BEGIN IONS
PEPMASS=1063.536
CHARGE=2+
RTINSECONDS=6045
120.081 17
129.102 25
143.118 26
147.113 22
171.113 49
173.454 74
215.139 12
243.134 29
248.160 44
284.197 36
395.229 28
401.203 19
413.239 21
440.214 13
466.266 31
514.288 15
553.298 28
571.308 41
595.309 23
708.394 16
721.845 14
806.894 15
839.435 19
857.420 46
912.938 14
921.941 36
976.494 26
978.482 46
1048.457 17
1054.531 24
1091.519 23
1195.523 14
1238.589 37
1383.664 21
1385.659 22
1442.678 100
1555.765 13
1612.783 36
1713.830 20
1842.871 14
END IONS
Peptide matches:
- AVIETGIGFFDHMLEAFTK, probability 99%
Mods: none
Chemical formula: C99H148N22O28S
Calculated mass: 2125.0554 Da
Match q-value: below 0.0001
Precursor neutral mass: 2125.057 Da
Residues the ladder does not order: A1-V2
Identified fragments: [(1442.678, "y(12)"), (171.113, "b(2)"), (978.482, "y(17)^2"), (857.420, "y(15)^2"), (248.160, "y(2)"), (571.308, "b(6)"), (1238.589, "y(10)"), (921.941, "y(16)^2"), (1612.783, "y(14)"), (284.197, "b(3)"), (466.266, "y(4)"), (243.134, "internal IE"), (395.229, "y(3)"), (553.298, "b(6)-H2O"), (143.118, "a(2)"), (976.494, "y(8)"), (129.102, "y(1)-H2O"), (1054.531, "precursor-H2O^2"), (595.309, "y(5)"), (1091.519, "y(9)"), (147.113, "y(1)"), (1385.659, "y(11)"), (413.239, "b(4)"), (1713.830, "y(15)"), (839.435, "y(7)"), (401.203, "internal IETG"), (120.081, "immonium F"), (708.394, "y(6)"), (514.288, "b(5)"), (806.894, "y(14)^2"), (721.845, "y(12)^2"), (912.938, "y(16)-H2O^2"), (1842.871, "y(16)"), (1555.765, "y(13)"), (215.139, "internal IE-CO")]

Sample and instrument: Species listed for the study: Sulfurospirillum multivorans and Sulfurospirillum cavolei NBRC 109482. Conditions of this sample: material: cells; extract: crude extract, short SDS gel cleanup. Proteins were digested with trypsin. Fragmentation: HCD; instrument: Orbitrap Fusion.